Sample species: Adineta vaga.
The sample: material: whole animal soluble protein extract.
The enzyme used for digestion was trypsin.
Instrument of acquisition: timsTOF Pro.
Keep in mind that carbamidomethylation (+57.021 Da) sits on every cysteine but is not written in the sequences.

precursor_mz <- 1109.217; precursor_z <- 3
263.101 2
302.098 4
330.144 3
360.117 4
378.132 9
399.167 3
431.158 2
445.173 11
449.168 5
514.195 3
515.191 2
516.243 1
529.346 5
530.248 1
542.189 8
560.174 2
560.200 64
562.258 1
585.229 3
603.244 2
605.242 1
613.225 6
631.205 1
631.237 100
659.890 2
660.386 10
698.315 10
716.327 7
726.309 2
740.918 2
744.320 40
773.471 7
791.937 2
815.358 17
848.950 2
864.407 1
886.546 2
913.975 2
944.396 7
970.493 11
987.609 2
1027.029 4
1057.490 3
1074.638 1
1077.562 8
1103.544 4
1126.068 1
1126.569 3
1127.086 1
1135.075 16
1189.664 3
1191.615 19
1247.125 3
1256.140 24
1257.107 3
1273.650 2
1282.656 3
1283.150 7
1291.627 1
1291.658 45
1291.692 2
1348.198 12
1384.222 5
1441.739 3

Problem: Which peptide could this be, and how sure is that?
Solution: [-17.0265]-QAFDDAIAELDTLNEDTYKDSTLIMQLLR
Probability correct: 99%

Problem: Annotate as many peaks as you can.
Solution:
631.237 → b(6)
560.200 → b(5)
1291.658 → y(22)(2+)
744.320 → b(7)
1256.140 → y(21)(2+)
1191.615 → y(20)(2+)
815.358 → b(8)
1135.075 → y(19)(2+)
1348.198 → y(23)(2+)
445.173 → b(4)
970.493 → y(16)(2+)
660.386 → y(5)
378.132 → int. FDD
542.189 → b(5)-H2O
1077.562 → y(18)(2+)
716.327 → a(7)
944.396 → b(9)
1283.150 → y(22)-NH3(2+)
773.471 → y(6)
613.225 → b(6)-H2O
529.346 → y(4)
449.168 → int. AFDD
1103.544 → prec-NH3(3+)
1027.029 → y(17)(2+)
302.098 → int. DDA
1189.664 → y(10)
1057.490 → b(10)
1282.656 → y(22)-H2O(2+)
1126.569 → y(19)-NH3(2+)
330.144 → b(3)
1247.125 → y(21)-H2O(2+)
726.309 → b(7)-H2O
848.950 → y(14)(2+)
603.244 → a(6)
886.546 → y(7)
987.609 → y(8)
263.101 → int. FD
740.918 → y(12)(2+)
1126.068 → y(19)-H2O(2+)
1074.638 → y(9)

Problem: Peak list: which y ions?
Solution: y4, y5, y6, y7, y8, y9, y10, y12, y14, y16, y17, y18, y19, y20, y21, y22 and y23.